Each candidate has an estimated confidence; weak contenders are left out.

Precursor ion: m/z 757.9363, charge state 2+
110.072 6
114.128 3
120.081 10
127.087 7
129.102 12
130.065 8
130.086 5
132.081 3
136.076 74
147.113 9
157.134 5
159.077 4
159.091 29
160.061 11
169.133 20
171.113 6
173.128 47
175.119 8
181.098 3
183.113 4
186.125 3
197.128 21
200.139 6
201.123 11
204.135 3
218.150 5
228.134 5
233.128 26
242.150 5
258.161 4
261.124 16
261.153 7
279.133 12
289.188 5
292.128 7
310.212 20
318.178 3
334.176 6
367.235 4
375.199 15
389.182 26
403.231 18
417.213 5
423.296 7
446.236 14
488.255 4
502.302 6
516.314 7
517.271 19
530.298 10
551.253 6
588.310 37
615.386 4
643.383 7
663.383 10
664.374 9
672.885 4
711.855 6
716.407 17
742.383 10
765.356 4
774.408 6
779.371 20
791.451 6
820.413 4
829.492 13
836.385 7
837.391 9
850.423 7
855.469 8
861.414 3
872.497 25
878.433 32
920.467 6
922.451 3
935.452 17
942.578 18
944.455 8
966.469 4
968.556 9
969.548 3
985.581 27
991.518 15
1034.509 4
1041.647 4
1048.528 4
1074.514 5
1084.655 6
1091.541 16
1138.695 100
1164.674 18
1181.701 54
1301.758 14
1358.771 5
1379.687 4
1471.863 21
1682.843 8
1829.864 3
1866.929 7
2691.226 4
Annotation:
129.102 y1-H2O
130.086 y1-NH3
136.076 imm(Y)
147.113 y1
171.113 b2
186.125 y2-H2O
204.135 y2
261.153 y3
310.212 int(PVL)
318.178 y4
334.176 b3
375.199 y5
417.213 int(GYPV)
423.296 int(PVLL)
446.236 y6
502.302 a5
517.271 y7
530.298 b5
588.310 y8
615.386 a6
643.383 b6
664.374 y14-NH3++
672.885 y14++
742.383 y9-NH3
855.469 y10-NH3
872.497 y10
968.556 y11-NH3
985.581 y11
1084.655 y12
1164.674 y13-NH3
1181.701 y13
Likeliest peptide: IGYPVLLK(carb)AAAGGGGK
Match confidence: 90%
Modified residues: carbamylation on K8; Molecular formula: C69H115N19O19; Backbone bonds with an ion: 13 of 15; Observed mass: 1513.858 Da; Residues whose order the peaks leave open: I1-G2, L7-K8

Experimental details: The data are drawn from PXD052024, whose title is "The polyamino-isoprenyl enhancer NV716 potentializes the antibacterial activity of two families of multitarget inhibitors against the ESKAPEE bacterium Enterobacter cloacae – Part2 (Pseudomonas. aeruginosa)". Species: Pseudomonas aeruginosa BWHPSA046. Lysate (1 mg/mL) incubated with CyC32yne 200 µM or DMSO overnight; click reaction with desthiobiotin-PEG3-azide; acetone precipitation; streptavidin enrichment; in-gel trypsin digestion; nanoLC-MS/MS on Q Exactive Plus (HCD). Recorded for this sample: strain: PAO1; material: total cell lysate; extract: streptavidin enrichment of desthiobiotin-clicked proteins. The peptides come from proteins digested with trypsin. Run on Q Exactive Plus. Note that fragments of known charge are reported as if singly charged.